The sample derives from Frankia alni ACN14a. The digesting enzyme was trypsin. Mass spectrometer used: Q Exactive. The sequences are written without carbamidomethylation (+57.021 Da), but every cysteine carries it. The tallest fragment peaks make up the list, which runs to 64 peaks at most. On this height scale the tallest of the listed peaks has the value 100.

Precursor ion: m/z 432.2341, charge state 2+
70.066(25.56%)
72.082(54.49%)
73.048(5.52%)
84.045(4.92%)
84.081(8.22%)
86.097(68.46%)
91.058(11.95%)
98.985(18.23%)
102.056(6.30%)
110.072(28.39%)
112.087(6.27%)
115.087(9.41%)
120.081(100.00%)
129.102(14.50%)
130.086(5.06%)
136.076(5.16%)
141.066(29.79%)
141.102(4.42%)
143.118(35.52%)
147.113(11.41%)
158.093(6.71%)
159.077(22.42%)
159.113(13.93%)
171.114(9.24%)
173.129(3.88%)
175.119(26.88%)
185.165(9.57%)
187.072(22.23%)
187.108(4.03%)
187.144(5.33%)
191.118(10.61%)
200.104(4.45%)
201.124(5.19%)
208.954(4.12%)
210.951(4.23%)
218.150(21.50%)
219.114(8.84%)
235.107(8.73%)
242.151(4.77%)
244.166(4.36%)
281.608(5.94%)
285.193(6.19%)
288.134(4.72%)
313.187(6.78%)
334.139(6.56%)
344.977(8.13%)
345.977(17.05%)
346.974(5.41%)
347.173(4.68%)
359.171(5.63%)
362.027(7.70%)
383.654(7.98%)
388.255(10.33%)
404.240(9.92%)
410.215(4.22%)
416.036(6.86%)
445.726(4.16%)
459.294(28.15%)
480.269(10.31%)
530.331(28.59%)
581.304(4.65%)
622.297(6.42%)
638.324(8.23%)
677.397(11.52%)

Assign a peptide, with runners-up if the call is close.
#1 ADFAAGIAK [99%]

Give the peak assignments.
84.081 immonium K-NH3 | 86.097 immonium L/I | 120.081 immonium F | 129.102 y1-H2O | 130.086 y1-NH3 | 147.113 y1 | 159.077 a2 | 187.072 b2 | 200.104 internal-AAG | 201.124 y2-NH3 | 218.150 y2 | 242.151 internal-AGI | 313.187 internal-AAGI | 334.139 b3 | 347.173 internal-FAAG | 388.255 y4 | 459.294 y5 | 530.331 y6 | 677.397 y7